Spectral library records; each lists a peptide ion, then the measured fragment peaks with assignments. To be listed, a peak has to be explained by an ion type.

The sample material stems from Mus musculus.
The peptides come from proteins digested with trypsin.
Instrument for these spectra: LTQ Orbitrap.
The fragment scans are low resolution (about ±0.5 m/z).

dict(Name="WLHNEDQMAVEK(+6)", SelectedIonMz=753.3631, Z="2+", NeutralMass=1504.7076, masses=[603.65, 1069.22, 1206.42, 595.08, 1224.34, 955.27, 711.25, 826.24, 437.17, 660.25, 795.09, 1125.19, 1054.23, 1353.32, 680.31, 381.12, 419.14, 452.30, 551.25, 778.24], heights=[1000, 281, 95, 89, 87, 83, 81, 74, 71, 65, 59, 58, 49, 41, 37, 31, 25, 23, 23, 20], assignment=["y10(2+)", "y9", "y10", "y10-18(2+) or y10-17(2+)", "b10", "y8", "y6", "y7", "b3", "y11(2+)", "b6", "b9", "b8", "b11", "b5", "y3", "b3-18", "y4", "b4", "b6-17"])
Probability correct: 0.99

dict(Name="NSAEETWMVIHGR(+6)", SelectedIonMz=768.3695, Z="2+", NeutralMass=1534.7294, masses=[759.69, 718.56, 488.28, 587.50, 1005.46, 375.27, 1134.52, 904.54, 1006.48, 1298.48, 719.53, 905.63, 1048.49, 1263.89, 668.00, 1031.43, 238.21, 588.61, 623.41, 632.81], heights=[1000, 459, 449, 315, 308, 279, 243, 213, 195, 140, 135, 130, 111, 109, 100, 92, 86, 82, 78, 75], assignment=["p-18(2+)", "y6", "y4", "y5", "y8", "y3", "y9", "y7", "y8 M+1", "b11", "y6 M+1", "y7 M+1", "b9", "y10", "y11(2+)", "b9-17", "y2", "y5 M+1", "y10-18(2+)", "y10(2+)"])
Probability correct: 0.99